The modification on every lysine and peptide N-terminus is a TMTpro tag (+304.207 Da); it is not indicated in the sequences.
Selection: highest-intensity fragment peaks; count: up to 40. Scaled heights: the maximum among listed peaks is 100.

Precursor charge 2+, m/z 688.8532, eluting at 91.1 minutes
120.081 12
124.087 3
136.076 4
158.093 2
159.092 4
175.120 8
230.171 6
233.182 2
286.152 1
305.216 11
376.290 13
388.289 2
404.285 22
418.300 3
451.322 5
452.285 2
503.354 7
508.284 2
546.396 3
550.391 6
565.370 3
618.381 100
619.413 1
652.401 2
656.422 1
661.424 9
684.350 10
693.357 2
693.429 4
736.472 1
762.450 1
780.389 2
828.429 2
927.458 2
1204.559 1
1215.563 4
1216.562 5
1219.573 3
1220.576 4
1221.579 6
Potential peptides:
  SWDSFFQR (prob. 0.98)
Mods: only the fixed ones | Formula: C58[13C]7H90N14[15N]2O17 | Theoretical neutral mass: 1375.6845 Da | Precursor error: +5.3 ppm | Intensity explained: 19% | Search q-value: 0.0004
Matched peaks:
| m/z | ion |
|---|---|
| 120.08 | immonium F |
| 158.09 | y1-NH3 |
| 159.09 | immonium W |
| 175.12 | y1 |
| 286.15 | y2-NH3 |
| 305.22 | tag ion |
| 684.35 | y5 |
| 693.36 | b3 |
| 780.39 | b4 |
| 927.46 | b5 |

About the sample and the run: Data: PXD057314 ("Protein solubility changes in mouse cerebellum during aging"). organism=Mus musculus. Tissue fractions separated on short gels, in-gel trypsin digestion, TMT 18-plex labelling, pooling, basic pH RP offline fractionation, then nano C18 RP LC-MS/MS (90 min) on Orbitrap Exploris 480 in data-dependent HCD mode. Sample details: run type: fraction series; material: cerebellum; fraction: 20. The protein sample was treated with trypsin for digestion. Measured on Orbitrap Exploris 480 (HCD).